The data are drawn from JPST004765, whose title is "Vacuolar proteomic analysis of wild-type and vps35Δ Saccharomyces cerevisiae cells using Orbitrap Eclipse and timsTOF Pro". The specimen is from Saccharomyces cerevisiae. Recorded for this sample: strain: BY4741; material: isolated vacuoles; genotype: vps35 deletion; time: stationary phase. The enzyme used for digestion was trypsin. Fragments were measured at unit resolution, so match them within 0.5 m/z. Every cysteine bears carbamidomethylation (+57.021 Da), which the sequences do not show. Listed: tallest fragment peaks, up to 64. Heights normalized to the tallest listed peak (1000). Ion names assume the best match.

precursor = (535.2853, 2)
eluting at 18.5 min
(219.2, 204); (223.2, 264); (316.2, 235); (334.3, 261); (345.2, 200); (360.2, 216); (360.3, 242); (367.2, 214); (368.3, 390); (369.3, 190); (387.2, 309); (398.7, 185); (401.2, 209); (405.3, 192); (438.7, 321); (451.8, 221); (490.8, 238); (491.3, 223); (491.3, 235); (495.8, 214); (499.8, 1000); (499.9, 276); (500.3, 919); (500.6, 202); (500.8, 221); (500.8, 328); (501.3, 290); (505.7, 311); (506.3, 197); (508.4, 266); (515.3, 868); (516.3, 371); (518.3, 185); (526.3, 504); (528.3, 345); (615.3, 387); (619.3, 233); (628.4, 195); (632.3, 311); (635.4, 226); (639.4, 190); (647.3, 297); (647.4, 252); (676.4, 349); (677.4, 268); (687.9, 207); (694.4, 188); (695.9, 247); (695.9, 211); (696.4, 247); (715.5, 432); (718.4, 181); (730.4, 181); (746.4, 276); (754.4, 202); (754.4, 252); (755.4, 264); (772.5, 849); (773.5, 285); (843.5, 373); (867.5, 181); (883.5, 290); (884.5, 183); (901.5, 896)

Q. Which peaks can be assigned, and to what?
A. [(499.8, "y9(2+)"), (901.5, "y8"), (515.3, "y4"), (772.5, "y7"), (526.3, "precursor-18(2+)"), (715.5, "y6"), (368.3, "y3"), (516.3, "y4 13C"), (883.5, "y8-18"), (773.5, "y7 13C"), (754.4, "y7-18"), (628.4, "y5"), (884.5, "y8-18 13C")]

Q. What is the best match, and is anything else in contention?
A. APEGSIFVLH, almost certain

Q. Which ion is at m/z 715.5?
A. m/z 715.5 = y6; the last 6 residues (SIFVLH), charge 1+.

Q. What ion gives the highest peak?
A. Ion: y9(2+). m/z: 499.8. Corresponds to the last 9 residues (PEGSIFVLH), charge 2+.